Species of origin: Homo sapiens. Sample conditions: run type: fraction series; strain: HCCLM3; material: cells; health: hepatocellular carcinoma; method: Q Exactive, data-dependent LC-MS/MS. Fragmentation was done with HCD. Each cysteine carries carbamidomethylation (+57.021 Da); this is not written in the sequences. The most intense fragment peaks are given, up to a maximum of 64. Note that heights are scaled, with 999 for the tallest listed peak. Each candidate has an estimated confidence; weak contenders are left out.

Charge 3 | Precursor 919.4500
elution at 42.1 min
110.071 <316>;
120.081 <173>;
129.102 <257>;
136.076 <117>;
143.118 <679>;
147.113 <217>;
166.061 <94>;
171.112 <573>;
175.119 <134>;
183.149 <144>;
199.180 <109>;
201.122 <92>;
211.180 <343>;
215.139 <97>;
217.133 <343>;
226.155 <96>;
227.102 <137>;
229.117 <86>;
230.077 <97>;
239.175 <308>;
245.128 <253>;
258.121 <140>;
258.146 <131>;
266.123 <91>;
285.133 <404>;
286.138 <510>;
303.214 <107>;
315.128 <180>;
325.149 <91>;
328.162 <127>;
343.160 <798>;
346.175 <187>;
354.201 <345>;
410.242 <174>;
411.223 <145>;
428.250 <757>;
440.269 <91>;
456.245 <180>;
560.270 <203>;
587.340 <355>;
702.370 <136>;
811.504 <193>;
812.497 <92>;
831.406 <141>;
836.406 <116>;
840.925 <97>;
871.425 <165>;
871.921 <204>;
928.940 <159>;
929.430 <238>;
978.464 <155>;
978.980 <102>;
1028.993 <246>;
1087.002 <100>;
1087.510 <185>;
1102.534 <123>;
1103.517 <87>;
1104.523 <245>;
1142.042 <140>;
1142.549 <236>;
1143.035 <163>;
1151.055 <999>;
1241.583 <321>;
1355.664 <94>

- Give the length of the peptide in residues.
  Number of residues: 24.

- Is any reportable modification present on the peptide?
  No reportable modification.

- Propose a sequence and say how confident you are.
  GLDGIPFTVDATSQIHCIEDFHRK (very strong)

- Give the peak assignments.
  {"y1": 147.113, "y2": 303.214, "y3": 440.269, "y4": 587.340, "y5": 702.370, "y6": 831.406, "y8": 1104.523, "y9": 1241.583, "y14(2+)": 871.425, "y15(2+)": 928.940, "y16(2+)": 978.464, "y17(2+)": 1028.993, "y18(2+)": 1102.534, "y19(2+)": 1151.055, "b2": 171.112, "b3": 286.138, "b4": 343.160, "b5": 456.245, "y1-H2O": 129.102, "y19-H2O(2+)": 1142.042, "y19-NH3(2+)": 1142.549, "b4-H2O": 325.149, "a2": 143.118, "a3": 258.146, "a5": 428.250, "internal-TV": 201.122, "internal-PF-CO": 217.133, "internal-LD": 229.117, "internal-PF": 245.128, "internal-FH": 285.133, "internal-PFT-H2O": 328.162, "internal-PFT": 346.175, "internal-PFTVD": 560.270, "immonium H": 110.071, "immonium F": 120.081, "y14(2+)+i": 871.921}

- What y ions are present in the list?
  y1, y2, y3, y4, y5, y6, y8, y9, y14, y15, y16, y17, y18 and y19.